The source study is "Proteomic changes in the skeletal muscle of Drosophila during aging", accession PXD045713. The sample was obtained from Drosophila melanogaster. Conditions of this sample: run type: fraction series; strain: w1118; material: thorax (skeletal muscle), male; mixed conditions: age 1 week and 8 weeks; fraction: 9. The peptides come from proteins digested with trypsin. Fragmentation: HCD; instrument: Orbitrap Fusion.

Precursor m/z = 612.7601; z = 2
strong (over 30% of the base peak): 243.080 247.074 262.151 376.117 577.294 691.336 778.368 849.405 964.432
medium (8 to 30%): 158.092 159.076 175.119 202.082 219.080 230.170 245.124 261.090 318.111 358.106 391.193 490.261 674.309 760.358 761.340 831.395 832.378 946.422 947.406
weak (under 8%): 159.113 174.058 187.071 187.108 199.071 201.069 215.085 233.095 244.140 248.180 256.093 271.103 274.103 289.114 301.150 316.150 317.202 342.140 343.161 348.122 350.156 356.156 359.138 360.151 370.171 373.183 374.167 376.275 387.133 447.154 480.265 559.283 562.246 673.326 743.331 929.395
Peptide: (+42.01)-SMDASNSVESR - 99%
Molecular formula: C46H77N15O22S; Calculated mass: 1223.5088 Da; Matched intensity: 91%; Bond coverage: 9 of 10; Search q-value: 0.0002; Protein: FI21236p1 (rump, Q9VHC7); Location: 2-12; Species: Drosophila melanogaster; Precursor neutral mass: 1223.506 Da; Order not fixed by the main ion series: S1-M2
Fragment annotation: 158.09 is y(1)-NH3, 159.08 is internal AS, 159.11 is internal SV-CO, 175.12 is y(1), 187.07 is internal DA, 187.11 is internal SV, 202.08 is internal SN, 219.08 is internal MD-CO, 233.10 is a(2), 243.08 is b(2)-H2O, 244.14 is y(2)-H2O, 245.12 is y(2)-NH3, 247.07 is internal MD, 256.09 is internal DAS-H2O, 261.09 is b(2), 262.15 is y(2), 271.10 is internal SNS-H2O, 274.10 is internal DAS, 289.11 is internal SNS, 301.15 is internal NSV, 316.15 is internal SVE, 318.11 is internal MDA, 348.12 is a(3), 358.11 is b(3)-H2O, 360.15 is internal ASNS, 373.18 is y(3)-H2O, 374.17 is y(3)-NH3, 376.12 is b(3), 391.19 is y(3), 447.15 is b(4), 490.26 is y(4), 559.28 is y(5)-H2O, 577.29 is y(5), 673.33 is y(6)-H2O, 674.31 is y(6)-NH3, 691.34 is y(6), 760.36 is y(7)-H2O, 761.34 is y(7)-NH3, 778.37 is y(7), 831.40 is y(8)-H2O, 832.38 is y(8)-NH3, 849.41 is y(8), 946.42 is y(9)-H2O, 947.41 is y(9)-NH3, 964.43 is y(9)